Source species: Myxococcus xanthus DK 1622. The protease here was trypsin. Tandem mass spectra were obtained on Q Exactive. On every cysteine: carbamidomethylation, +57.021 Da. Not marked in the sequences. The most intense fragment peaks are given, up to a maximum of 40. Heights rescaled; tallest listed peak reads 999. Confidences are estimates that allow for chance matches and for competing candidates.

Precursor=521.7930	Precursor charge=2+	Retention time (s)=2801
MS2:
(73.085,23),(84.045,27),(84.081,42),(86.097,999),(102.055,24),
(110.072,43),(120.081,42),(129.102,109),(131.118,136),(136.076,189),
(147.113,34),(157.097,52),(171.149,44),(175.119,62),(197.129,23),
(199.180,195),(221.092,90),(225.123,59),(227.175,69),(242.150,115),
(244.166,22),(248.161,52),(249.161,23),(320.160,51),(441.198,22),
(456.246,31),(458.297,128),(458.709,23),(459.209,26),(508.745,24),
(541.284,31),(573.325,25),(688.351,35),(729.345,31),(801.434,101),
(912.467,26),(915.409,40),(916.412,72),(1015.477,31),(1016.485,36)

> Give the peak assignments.
147.113 [y(1)], 248.161 [y(2)], 458.297 [y(4)], 573.325 [y(5)], 688.351 [y(6)], 801.434 [y(7)], 242.150 [b(2)], 129.102 [y(1)-H2O], 912.467 [y(8)-NH3], 456.246 [y(8)-H2O(2+)], 225.123 [b(2)-NH3], 441.198 [int. LDDP], 84.045 [Imm-Q-NH3], 84.081 [Imm-K-NH3], 86.097 [Imm-L/I]

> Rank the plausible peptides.
LQLDDPITK
P(correct): 99%

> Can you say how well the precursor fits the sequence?
Referenced to the computed m/z of 521.7926, the error is +0.8 ppm.

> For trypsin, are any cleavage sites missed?
Missed cleavages: none.

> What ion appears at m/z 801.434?
It is y(7) at m/z 801.434: the last 7 residues (LDDPITK), charge 1+.